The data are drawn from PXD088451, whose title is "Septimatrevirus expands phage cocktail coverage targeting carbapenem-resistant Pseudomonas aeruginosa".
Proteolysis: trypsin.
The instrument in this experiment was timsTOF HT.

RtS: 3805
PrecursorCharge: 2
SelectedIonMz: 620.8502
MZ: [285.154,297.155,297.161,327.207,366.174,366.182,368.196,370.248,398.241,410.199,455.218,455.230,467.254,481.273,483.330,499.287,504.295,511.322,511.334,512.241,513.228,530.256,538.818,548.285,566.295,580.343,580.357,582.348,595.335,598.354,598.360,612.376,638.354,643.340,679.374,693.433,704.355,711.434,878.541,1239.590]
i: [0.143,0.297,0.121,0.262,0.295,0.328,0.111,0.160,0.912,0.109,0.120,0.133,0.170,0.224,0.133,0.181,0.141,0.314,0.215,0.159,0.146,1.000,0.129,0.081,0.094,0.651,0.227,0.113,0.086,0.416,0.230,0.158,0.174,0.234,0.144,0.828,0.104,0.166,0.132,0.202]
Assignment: IVNAISLPAQSAG (fairly confident, 90%)
PTMs: none
Formula: C54H93N15O18
Calculated mass: 1239.6823 Da
Explained intensity: 58%
Bond coverage: 5 of 12
Precursor neutral mass: 1239.686 Da
Stretches of unproven order: I1-N3, P8-G13
Identified fragments: 285.154 (internal VNA); 297.155 (internal PAQ); 327.207 (b3); 398.241 (b4); 483.330 (a5); 511.322 (b5); 512.241 (y6-H2O); 513.228 (y6-NH3); 530.256 (y6); 580.343 (b6-H2O); 598.354 (b6); 643.340 (y7); 693.433 (b7-H2O); 711.434 (b7)